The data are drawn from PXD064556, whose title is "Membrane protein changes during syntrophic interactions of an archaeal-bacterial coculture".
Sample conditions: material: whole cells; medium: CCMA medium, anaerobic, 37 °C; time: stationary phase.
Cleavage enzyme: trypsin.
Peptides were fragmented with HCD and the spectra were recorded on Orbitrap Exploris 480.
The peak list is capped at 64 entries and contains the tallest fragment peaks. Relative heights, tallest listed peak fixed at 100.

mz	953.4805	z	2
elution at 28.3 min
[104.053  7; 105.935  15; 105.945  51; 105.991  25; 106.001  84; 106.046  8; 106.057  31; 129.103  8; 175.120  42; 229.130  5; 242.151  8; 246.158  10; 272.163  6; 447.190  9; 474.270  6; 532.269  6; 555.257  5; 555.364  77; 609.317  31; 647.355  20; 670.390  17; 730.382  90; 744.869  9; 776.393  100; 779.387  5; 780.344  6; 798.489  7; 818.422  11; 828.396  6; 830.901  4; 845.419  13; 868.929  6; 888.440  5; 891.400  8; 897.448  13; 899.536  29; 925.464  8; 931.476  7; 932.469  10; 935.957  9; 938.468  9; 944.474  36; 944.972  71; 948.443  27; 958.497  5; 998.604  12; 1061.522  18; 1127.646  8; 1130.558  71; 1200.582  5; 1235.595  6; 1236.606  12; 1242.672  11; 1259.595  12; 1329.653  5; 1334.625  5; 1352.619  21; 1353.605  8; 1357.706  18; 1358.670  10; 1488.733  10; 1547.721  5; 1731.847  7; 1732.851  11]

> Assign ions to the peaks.
175.120: y1 +R, 246.158: y2 +A, 647.355: y6, 776.393: y7 +E, 891.400: y8 +D, 948.443: y9 +G, 1061.522: y10 +I, 609.317: y11^2+ +R, 730.382: y13^2+ +LE, 447.190: b4, 845.419: b7 +LER, 958.497: b8 +I, 1130.558: b10 +GD, 1259.595: b11 +E, 1547.721: b14 +SSN, 830.901: b15^2+ +I, 1731.847: b16 +A, 229.130: y2-NH3, 1200.582: y11-NH3, 1329.653: y12-NH3, 779.387: y14-NH3^2+, 828.396: b7-NH3, 944.474: precursor-H2O^2+, 944.972: precursor-NH3^2+, 104.053: immonium M, 1732.851: b16 iso1

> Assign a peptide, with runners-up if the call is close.
LSMDLERIGDESSNIAR
Estimated probability: 0.99
Not ruled out: none

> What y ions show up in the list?
y1, y2, y6, y7, y8, y9, y10, y11 and y13.

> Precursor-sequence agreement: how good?
By calculation the m/z is 953.4704, which means an error of +10.6 ppm.